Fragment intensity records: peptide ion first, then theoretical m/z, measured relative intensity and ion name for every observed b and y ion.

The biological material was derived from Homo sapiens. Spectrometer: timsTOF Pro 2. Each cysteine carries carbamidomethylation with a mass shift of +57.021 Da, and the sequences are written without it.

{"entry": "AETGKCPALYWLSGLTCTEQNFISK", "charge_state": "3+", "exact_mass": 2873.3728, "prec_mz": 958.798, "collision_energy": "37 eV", "msms": [[234.145,57,"y2"],[464.731,6,"b9^2"],[487.251,22,"b5"],[494.297,60,"y4"],[608.340,44,"y5"],[614.287,100,"y10^2"],[639.303,63,"b11^2"],[647.282,75,"b6"],[670.829,78,"y11^2"],[695.845,70,"b12^2"],[736.399,65,"y6"],[739.361,64,"b13^2"],[742.856,51,"y13^2"],[767.872,42,"b14^2"],[815.372,38,"b8"],[824.414,87,"b15^2"],[865.441,15,"y7"],[874.937,82,"b16^2"],[892.438,36,"y15^2"],[928.456,22,"b9"],[954.953,52,"b17^2"],[966.489,66,"y8"],[973.969,35,"y16^2"],[1005.477,11,"b18^2"],[1066.030,73,"y18^2"],[1069.998,71,"b19^2"],[1091.519,54,"b10"],[1126.520,25,"y9"],[1191.049,36,"b21^2"],[1194.572,11,"y20^2"],[1227.567,33,"y10"],[1264.583,24,"b22^2"],[1277.598,29,"b11"],[1321.125,44,"b23^2"],[1340.651,44,"y11"],[1364.641,28,"b24^2"],[1397.673,29,"y12"],[1477.714,11,"b13"],[1484.705,23,"y13"],[1597.789,38,"y14"],[1647.820,7,"b15"]]}

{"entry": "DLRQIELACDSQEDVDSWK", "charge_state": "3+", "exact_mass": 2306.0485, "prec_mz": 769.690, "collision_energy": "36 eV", "msms": [[385.219,50,"b3"],[420.224,79,"y3"],[434.748,68,"b7^2"],[470.267,63,"b8^2"],[513.278,52,"b4"],[535.251,34,"y4"],[626.362,64,"b5"],[634.320,69,"y5"],[651.311,71,"b11^2"],[684.772,96,"y11^2"],[720.291,65,"y12^2"],[749.346,81,"y6"],[755.405,98,"b6"],[779.862,7,"b13^2"],[841.354,44,"y14^2"],[868.489,100,"b7"],[878.389,41,"y7"],[939.526,35,"b8"],[1006.448,62,"y8"],[1093.480,38,"y9"],[1096.518,43,"y18^2"],[1099.556,37,"b9"],[1208.507,32,"y10"],[1214.583,65,"b10"],[1301.615,38,"b11"],[1368.537,33,"y11"],[1439.574,16,"y12"]]}

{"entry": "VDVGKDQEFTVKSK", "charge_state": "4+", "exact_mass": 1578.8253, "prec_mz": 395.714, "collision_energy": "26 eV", "msms": [[362.240,78,"y3"],[461.308,75,"y4"],[541.280,100,"y9^2"],[605.327,97,"y10^2"],[709.424,48,"y6"],[1081.552,46,"y9"]]}

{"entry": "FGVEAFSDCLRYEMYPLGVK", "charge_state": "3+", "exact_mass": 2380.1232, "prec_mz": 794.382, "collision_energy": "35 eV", "msms": [[303.203,32,"y3"],[304.166,42,"b3"],[433.208,58,"b4"],[504.245,61,"b5"],[513.340,26,"y5"],[550.278,52,"y9^2"],[628.329,44,"y10^2"],[641.798,47,"b11^2"],[651.314,42,"b6"],[738.346,52,"b7"],[764.886,100,"y12^2"],[822.400,48,"y13^2"],[865.916,47,"y14^2"],[936.486,5,"y8"],[939.450,50,"y15^2"],[974.968,87,"y16^2"],[1039.490,91,"y17^2"],[1039.971,46,"b17^2"],[1089.024,50,"y18^2"],[1099.549,37,"y9"],[1117.535,87,"y19^2"],[1118.016,49,"b19^2"]]}